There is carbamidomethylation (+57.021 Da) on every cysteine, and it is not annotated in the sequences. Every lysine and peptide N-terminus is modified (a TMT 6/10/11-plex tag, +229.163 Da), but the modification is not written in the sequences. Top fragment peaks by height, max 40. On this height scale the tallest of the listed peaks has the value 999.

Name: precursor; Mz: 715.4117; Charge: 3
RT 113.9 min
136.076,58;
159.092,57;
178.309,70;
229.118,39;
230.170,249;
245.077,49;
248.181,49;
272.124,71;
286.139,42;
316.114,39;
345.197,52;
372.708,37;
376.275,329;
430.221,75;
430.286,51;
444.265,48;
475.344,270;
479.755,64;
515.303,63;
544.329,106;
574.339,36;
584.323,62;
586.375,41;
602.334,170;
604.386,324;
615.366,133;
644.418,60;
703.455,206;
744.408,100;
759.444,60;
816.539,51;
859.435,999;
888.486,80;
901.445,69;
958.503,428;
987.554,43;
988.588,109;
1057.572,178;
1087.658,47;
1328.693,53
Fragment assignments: y(1) (376.275), y(2) (475.344), y(3) (604.386), y(4) (703.455), y(5) (816.539), y(7) (988.588), y(8) (1087.658), b(2) (430.286), b(3) (544.329), b(4) (615.366), b(5) (744.408), b(6) (859.435), b(7) (958.503), b(8) (1057.572), b(11) (1328.693), y(3)-H2O (586.375), int DL (229.118), int ED (245.077), int VGD (272.124), int GDL (286.139), int AED (316.114), whole tag (230.170)
Assignment: SINAEDVVVGDLVEVK - 0.99
Mods: only the fixed ones
Calculated mass: 2143.2142 Da
Precursor mass error: -0.4 ppm
Explained intensity: 77%
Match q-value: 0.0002
Protein: Sodium/potassium-transporting ATPase subunit alpha-1 (Atp1a1, Q8VDN2)
Protein positions: 179-194
Order taken from the database: S1-I2, G10-D11

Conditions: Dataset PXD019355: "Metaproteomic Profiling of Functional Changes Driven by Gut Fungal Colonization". In terms of species, the sample is from Mus musculus. Recorded for this sample: material: jejunal tissue. Proteins were proteolysed with trypsin. The fragmentation method was HCD, and the measurements were made on Orbitrap Fusion Lumos.